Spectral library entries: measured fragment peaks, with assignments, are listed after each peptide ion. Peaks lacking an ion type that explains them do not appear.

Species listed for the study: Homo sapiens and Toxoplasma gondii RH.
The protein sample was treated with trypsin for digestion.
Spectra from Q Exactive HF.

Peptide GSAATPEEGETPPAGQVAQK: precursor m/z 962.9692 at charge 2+
198.088	13	b(3)-H2O+
227.103	14	PE internal
287.136	12	b(4)+
346.210	16	y(3)+
356.146	24	PEE internal
370.173	30	b(5)-H2O+
388.183	19	b(5)+
445.278	11	y(4)+
451.229	14	PPAGQ internal
542.207	38	PEEGE internal
550.300	36	PPAGQV internal
630.357	32	y(6)+
643.258	56	PEEGET internal
725.306	31	b(8)-H2O+
760.368	35	y(15)-H2O++
769.380	83	y(15)++
798.452	90	y(8)+
878.478	52	y(9)-NH3+
895.500	999	y(9)+
996.550	225	y(10)+
1182.617	214	y(12)+
1311.651	142	y(13)+
1537.750	595	y(15)+
P(correct): 0.99

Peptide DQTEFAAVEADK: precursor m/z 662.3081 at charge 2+
129.103	132	y(1)-H2O+
147.113	96	y(1)+
244.093	222	b(2)+
327.130	133	b(3)-H2O+
333.178	402	y(3)+
444.212	131	y(4)-H2O+
462.220	355	y(4)+
561.291	280	y(5)+
632.328	510	y(6)+
703.363	696	y(7)+
850.432	999	y(8)+
1080.524	976	y(10)+
P(correct): 0.99

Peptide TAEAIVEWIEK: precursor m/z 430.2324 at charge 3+
129.103	83	y(1)-H2O+
145.097	93	a(2)+
147.113	92	y(1)+
159.092	145	immonium W
173.093	204	b(2)+
258.145	346	y(2)-H2O+
276.156	256	y(2)+
302.135	481	b(3)+
355.161	194	b(4)-H2O+
373.172	837	b(4)+
389.240	403	y(3)+
458.263	106	a(5)+
468.245	130	b(5)-H2O+
486.256	240	b(5)+
575.319	754	y(4)+
686.350	554	y(5)-H2O+
704.364	999	y(5)+
803.431	163	y(6)+
P(correct): 0.99

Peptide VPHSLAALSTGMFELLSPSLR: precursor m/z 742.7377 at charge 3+
110.072	15	immonium H
120.081	136	immonium F
173.129	12	SL-CO internal
175.119	37	y(1)+
197.128	14	b(2)+
201.124	11	SL internal
277.118	79	FE internal
280.167	22	y(5)++
288.202	17	y(2)+
421.221	37	b(4)+
455.263	56	y(4)-NH3+
472.289	347	y(4)+
480.264	52	b(10)-H2O++
508.778	48	b(11)-H2O++
534.298	43	b(5)+
559.321	875	y(5)+
605.342	52	b(6)+
672.404	999	y(6)+
676.381	172	b(7)+
785.490	677	y(7)+
789.452	197	b(8)+
858.497	108	b(9)-H2O+
914.531	821	y(8)+
959.531	157	b(10)-H2O+
1016.544	357	b(11)-H2O+
1034.552	422	b(11)+
1061.596	704	y(9)+
1165.603	534	b(12)+
P(correct): 0.99

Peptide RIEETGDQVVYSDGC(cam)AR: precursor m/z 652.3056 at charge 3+
136.076	53	immonium Y
175.120	54	y(1)+
463.209	207	y(4)+
528.282	68	b(4)+
578.232	74	y(5)+
601.332	249	a(5)+
629.324	117	b(5)+
665.266	356	y(6)+
686.343	65	b(6)+
775.355	53	b(14)++
783.364	56	b(7)-H2O+
801.375	527	b(7)+
810.319	48	y(7)-H2O+
828.331	817	y(7)+
901.442	63	a(8)+
909.396	59	y(8)-H2O+
927.400	556	y(8)+
929.434	999	b(8)+
1000.508	320	a(9)+
1028.497	471	b(9)+
1099.571	99	a(10)+
1127.572	194	b(10)+
P(correct): 0.99